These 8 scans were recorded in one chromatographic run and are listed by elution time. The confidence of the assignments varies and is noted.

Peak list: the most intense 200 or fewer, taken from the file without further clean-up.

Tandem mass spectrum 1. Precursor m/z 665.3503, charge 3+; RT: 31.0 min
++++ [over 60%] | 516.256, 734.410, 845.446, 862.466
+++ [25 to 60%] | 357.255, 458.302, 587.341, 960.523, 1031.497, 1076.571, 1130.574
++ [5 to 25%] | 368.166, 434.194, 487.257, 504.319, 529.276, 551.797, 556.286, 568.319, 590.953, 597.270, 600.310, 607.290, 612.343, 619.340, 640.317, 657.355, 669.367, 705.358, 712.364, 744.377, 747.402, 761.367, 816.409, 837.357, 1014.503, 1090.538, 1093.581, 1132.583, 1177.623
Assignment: KDDKVASATDVQFETPLK at M+2 (confidence 99%)
Modifications: none
Elemental formula: C87H142N22O31
Intensity explained: 66%
Cleavages seen: 11 of 17
Matched peaks: y3 357.255; y4 458.302; y5 587.341; y6 734.410; y7 862.466; y9 1076.571; y10 1177.623; b4 487.257; b6 657.355; b7 744.377; b10 1031.497; b10 2+ 516.256; b11 1130.574; y7-NH3 845.446; b5-H2O 568.319

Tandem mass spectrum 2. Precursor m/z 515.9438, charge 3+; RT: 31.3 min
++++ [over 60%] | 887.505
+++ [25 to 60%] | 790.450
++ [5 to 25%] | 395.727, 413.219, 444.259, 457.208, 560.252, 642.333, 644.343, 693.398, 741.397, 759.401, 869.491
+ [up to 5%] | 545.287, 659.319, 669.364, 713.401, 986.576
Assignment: NIANM[+15.9949]VPPFDK[+57.0215]VK (confidence 35%)
Matched peaks: y5 693.398; y6 790.450; y6 2+ 395.727; y7 887.505; y7 2+ 444.259; y8 986.576; b4 413.219; b5 560.252; b6 659.319; y7-H2O 869.491; internal PPFDK[+57.0215] 642.333; internal PFDK[+57.0215]V 644.343; internal PPFDK[+57.0215]V 741.397

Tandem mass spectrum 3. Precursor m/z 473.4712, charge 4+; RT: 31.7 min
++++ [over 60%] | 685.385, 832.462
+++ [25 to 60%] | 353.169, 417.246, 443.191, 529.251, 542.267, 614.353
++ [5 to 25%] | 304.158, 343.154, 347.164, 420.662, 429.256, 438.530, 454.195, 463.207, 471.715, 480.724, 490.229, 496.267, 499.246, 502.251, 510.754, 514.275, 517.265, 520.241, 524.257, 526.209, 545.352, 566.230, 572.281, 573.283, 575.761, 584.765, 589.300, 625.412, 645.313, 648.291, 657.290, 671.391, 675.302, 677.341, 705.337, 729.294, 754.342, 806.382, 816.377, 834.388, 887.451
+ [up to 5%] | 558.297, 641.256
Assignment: NRDGVYEPDFEKLER with an aluminium ion in place of three protons (+23.958 Da); the site is not settled (confidence 40%)
Matched peaks: y2 304.158; y3 417.246; y4 545.352; y7 2+ 480.724; y8 2+ 529.251; y10 2+ 675.302; b5 542.267; b6 705.337; b6 2+ 353.169; b7 834.388; y7-H2O 2+ 471.715; y8-H2O 2+ 520.241; y9-H2O 2+ 584.765; b5-H2O 524.257; b7-H2O 816.377; b12-NH3 2+ 729.294; a5 514.275; a6 677.341; a7 806.382; internal PD[+23.9581]FEK 641.256; internal PD[+23.9581]FEKL 754.342

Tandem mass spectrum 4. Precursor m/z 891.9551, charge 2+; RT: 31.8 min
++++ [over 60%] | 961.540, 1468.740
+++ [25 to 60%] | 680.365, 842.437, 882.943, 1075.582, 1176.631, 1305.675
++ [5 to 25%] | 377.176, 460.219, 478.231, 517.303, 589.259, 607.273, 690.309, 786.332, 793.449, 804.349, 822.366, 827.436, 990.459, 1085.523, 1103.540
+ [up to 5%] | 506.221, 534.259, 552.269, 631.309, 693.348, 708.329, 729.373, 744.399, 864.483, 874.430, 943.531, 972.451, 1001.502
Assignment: EK[+57.0215]YETNPALYGELAK (confidence 70%)
Matched peaks: y5 517.303; y6 680.365; y7 793.449; y8 864.483; y9 961.540; y10 1075.582; y11 1176.631; y12 1305.675; y13 1468.740; y14 2+ 827.436; b3 478.231; b4 607.273; b5 708.329; b6 822.366; b8 990.459; b9 1103.540; b9 2+ 552.269; y9-H2O 943.531; b4-H2O 589.259; b5-H2O 690.309; b6-H2O 804.349; b8-H2O 972.451; b9-H2O 1085.523; precursor-H2O 2+ 882.943; internal PALYGE 631.309

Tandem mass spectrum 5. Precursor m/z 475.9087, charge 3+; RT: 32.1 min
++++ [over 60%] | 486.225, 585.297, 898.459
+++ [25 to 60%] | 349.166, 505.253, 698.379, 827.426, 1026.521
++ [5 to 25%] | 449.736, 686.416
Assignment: WNVQAEIVHC[+57.0215]R[+14.0157] (confidence 90%)
Modifications: carbamidomethylation on C10 and methylation on R11
Elemental formula: C62H96N20O17S
Intensity explained: 97%
Cleavages seen: 7 of 10
Matched peaks: y2 349.166; y3 486.225; y4 585.297; y5 698.379; y6 827.426; y7 898.459; y7 2+ 449.736; y8 1026.521; y8-NH3 2+ 505.253

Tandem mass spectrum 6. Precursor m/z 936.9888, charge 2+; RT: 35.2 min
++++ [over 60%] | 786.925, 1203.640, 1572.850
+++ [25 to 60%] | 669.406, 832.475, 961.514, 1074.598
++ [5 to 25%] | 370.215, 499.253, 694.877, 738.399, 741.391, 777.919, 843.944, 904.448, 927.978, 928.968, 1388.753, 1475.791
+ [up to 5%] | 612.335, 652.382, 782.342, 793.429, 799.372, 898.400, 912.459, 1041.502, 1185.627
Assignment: WNPSK[+57.0215]EIEYPGQVLR (confidence 75%)
Matched peaks: y6 669.406; y7 832.475; y8 961.514; y9 1074.598; y10 1203.640; y11 1388.753; y11 2+ 694.877; y12 1475.791; y12 2+ 738.399; y13 1572.850; y13 2+ 786.925; y14 2+ 843.944; b6 799.372; b7 912.459; b8 1041.502; y6-NH3 652.382; y10-H2O 1185.627; y13-H2O 2+ 777.919; b6-NH3 782.342; precursor-H2O 2+ 927.978; internal PSK[+57.0215]E 499.253; internal PSK[+57.0215]EI 612.335

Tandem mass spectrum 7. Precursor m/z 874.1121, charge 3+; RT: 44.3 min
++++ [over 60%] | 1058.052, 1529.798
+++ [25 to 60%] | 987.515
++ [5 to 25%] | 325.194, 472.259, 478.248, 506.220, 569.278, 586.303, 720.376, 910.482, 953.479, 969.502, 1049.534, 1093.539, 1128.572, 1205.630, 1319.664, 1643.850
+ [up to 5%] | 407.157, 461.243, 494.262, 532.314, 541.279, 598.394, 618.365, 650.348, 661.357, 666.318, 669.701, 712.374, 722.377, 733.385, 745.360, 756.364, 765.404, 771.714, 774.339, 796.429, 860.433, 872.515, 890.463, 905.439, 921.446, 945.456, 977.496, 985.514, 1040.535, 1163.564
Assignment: GEVGYPGGIFNPLNFAPTQEAK[+57.0215]EK (confidence 30%) or GEVGYPGGIFNPLNFAPTQEAKE[+57.0215]K (confidence 5%)
These differ only in where the modification sits.
Matched peaks (first sequence): y4 532.314; y5 661.357; y7 890.463; y8 987.515; y8 2+ 494.262; y10 1205.630; y11 1319.664; y13 1529.798; y13 2+ 765.404; y14 1643.850; y19 2+ 1058.052; b5 506.220; y8-H2O 969.502; y9-H2O 1040.535; y19-NH3 2+ 1049.534; internal IFNP 472.259; internal PGGIFN 586.303

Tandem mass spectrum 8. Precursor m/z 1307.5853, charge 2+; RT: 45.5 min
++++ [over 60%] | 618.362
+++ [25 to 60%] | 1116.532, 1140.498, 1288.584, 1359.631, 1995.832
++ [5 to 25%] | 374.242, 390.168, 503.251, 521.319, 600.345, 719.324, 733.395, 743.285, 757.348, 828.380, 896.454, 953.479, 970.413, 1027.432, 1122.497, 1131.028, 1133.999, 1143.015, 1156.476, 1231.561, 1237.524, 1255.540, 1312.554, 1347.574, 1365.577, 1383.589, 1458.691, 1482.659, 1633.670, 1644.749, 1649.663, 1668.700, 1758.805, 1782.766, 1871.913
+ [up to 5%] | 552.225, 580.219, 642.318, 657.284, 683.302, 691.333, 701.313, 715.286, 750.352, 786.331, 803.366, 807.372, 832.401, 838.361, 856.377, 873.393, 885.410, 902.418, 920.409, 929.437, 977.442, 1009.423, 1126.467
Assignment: SEIPEYLNGEVAGDYGYDPFGLGK and an aluminium ion in place of three protons (+23.958 Da), position not fixed by the fragments (confidence 90%)
Matched peaks: y4 374.242; y5 521.319; y6 618.362; y7 733.395; y8 896.454; y9 953.479; y10 1116.532; y11 1231.561; y12 1288.584; y13 1359.631; y14 1458.691; y16 1644.749; y17 1758.805; y18 1871.913; y21 2+ 1131.028; b5 580.219; b6 743.285; b7 856.377; b8 970.413; b9 1027.432; b10 1156.476; b11 1255.540; b13 1383.589; y21-NH3 2+ 1122.497; b7-H2O 838.361; b9-H2O 1009.423; b11-H2O 1237.524; b13-H2O 1365.577; a5 552.225; a6 715.286; internal PEY 390.168; internal IPEY 503.251

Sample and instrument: Sample organism: Arabidopsis thaliana. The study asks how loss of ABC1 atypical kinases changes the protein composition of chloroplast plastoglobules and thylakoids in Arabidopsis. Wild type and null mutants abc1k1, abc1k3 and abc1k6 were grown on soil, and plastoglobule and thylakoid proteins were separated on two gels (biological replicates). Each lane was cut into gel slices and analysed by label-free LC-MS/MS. The sample: strain: Col-0; time: 2.5 weeks growth; medium: soil, 16 hour photoperiod. Enzyme: trypsin. MS instrument: Q Exactive.